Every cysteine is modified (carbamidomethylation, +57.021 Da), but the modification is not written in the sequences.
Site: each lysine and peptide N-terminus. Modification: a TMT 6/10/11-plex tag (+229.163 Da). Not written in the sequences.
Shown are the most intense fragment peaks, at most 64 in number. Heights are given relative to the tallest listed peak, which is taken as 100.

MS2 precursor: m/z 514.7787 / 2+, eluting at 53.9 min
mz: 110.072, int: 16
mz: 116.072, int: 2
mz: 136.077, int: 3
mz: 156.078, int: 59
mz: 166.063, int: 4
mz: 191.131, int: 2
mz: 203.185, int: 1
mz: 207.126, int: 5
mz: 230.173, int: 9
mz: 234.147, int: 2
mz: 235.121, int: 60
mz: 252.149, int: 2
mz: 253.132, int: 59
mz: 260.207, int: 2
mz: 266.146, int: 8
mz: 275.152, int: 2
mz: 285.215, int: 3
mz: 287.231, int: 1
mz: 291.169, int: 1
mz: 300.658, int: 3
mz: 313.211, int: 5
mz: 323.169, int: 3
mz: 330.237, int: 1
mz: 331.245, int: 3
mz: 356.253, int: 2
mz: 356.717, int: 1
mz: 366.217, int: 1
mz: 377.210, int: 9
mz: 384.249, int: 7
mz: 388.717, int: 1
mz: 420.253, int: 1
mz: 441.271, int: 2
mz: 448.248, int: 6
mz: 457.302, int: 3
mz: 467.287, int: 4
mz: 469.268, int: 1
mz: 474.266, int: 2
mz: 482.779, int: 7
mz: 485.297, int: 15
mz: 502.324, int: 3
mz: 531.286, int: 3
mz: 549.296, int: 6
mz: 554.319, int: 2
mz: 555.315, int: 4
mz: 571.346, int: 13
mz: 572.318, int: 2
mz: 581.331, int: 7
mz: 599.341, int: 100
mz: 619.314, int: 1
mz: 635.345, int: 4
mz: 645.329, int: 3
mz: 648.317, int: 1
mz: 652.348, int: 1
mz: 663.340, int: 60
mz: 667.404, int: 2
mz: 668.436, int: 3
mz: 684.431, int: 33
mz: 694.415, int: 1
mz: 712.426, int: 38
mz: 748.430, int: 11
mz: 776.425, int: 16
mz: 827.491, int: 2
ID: M[+15.9949]ATNLPH
ID confidence: 99%
Mods: oxidation on M1
Monoisotopic mass: 1027.5324 Da
Backbone bonds with an ion: 6 of 6
From protein: FAD-dependent pyridine nucleotide-disulphide oxidoreductase (Dhaf_1505, B8FP32)
Peptide ends: one end was not made by the enzyme
Assignments:
b4-CH4SO: 599.341
y2-H2O: 235.121
b4: 663.340
y1: 156.078
y2: 253.132
b5-CH4SO: 712.426
immonium H: 110.072
b5: 776.425
b3-CH4SO: 485.297
a5: 748.430
whole tag: 230.173
b1: 377.210
b2-CH4SO: 384.249
parent-CH4SO 2+: 482.779
b3: 549.296
b2: 448.248
a4: 635.345
b4-H2O: 645.329
b3-H2O: 531.286
y6: 652.348
y3: 366.217
a2: 420.253

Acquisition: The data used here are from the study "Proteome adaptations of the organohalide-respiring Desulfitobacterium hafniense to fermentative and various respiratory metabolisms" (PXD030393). Biological source: Desulfitobacterium hafniense DCB-2. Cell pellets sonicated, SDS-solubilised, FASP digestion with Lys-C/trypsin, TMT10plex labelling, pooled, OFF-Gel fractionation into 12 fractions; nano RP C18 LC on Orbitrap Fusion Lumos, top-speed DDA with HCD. Conditions of this sample: strain: DCB-2; material: cells; extract: OFF-Gel peptide fraction; fraction: 10. The proteins had been digested by trypsin. The instrument in this experiment was Orbitrap Fusion Lumos; ions were fragmented by HCD.